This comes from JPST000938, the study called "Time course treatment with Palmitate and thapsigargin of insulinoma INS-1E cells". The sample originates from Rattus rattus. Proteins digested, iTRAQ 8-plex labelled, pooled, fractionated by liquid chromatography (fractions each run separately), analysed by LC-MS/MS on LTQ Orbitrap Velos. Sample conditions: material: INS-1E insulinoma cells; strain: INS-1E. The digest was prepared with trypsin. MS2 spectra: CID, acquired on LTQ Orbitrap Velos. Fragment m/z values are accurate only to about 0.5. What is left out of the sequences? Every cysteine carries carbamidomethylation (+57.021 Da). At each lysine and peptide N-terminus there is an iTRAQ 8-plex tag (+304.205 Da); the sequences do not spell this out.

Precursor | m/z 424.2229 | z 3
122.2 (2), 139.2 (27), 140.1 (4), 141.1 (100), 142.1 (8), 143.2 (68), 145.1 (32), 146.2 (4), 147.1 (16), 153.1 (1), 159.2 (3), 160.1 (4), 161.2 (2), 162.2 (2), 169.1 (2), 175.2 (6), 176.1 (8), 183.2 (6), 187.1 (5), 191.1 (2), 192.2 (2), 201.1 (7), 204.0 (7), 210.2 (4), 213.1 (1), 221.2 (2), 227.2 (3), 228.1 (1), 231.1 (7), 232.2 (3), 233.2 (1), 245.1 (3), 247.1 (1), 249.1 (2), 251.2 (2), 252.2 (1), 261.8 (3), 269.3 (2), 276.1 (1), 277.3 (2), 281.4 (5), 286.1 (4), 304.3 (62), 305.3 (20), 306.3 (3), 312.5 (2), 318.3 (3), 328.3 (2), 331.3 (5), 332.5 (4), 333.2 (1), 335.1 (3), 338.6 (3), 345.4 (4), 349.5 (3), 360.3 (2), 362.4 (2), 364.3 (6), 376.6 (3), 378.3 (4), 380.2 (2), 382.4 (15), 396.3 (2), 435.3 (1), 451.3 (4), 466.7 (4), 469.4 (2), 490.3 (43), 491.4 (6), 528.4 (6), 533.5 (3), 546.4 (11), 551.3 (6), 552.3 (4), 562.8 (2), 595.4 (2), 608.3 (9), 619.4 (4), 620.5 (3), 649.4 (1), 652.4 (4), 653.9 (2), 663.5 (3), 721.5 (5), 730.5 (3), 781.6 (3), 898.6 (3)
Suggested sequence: VFTEADER
Confidence in the match: 0.95
Competing matches: -
Chemical formula: C48[13C]7H87N14[15N]O19; Matched intensity: 23%; Bonds covered: 5 of 7; Measured neutral mass: 1269.647 Da
Explained peaks: y1+ +R 175.2, y2+ +E 304.3, y4+ +AD 490.3, y5+ +E 619.4, b2+ +VF 551.3, b3+ +T 652.4, b4+ +E 781.6, b4-H2O++ 382.4, y4+ isotope 491.4